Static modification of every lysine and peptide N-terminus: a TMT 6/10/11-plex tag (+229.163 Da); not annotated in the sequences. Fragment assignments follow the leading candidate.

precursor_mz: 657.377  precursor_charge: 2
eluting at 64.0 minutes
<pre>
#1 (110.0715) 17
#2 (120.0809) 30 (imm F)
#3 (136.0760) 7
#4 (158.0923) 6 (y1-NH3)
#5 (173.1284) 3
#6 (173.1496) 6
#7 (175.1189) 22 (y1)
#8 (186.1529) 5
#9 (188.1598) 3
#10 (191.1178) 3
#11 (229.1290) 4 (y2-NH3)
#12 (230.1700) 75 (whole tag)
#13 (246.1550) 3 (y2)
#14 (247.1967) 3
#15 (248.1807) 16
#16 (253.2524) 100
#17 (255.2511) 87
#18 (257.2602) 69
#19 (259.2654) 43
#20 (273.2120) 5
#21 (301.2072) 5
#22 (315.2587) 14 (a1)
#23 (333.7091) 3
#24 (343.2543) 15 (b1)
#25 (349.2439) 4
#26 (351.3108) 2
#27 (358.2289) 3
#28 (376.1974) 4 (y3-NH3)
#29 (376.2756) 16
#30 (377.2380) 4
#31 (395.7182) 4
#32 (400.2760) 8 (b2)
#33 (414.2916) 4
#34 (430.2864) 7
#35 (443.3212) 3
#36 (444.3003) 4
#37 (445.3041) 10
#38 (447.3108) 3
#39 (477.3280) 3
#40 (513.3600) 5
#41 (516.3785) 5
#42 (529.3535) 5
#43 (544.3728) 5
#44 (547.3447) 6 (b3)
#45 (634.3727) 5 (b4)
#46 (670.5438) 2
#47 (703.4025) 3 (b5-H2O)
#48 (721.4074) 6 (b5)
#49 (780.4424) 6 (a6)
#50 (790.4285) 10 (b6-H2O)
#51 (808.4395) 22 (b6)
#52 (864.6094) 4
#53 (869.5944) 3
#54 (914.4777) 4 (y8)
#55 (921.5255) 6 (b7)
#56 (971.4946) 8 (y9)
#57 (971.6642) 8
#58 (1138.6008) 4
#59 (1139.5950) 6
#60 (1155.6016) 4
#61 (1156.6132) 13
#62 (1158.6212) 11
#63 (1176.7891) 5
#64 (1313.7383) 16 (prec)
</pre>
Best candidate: LGFSSSLFAR
Confidence: 99%
Molecular formula: C58[13C]4H97N14[15N]O16
Calculated monoisotopic mass: 1312.7342 Da
Matched intensity: 34%
Backbone bonds with an ion: 9 of 9
Stretches of unproven order: none

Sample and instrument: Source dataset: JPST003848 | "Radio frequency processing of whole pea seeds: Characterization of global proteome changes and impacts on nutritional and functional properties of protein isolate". Species: Lathyrus oleraceus subsp. oleraceus. Conditions of this sample: material: seed protein isolate. Protease used: trypsin. Run on Q Exactive.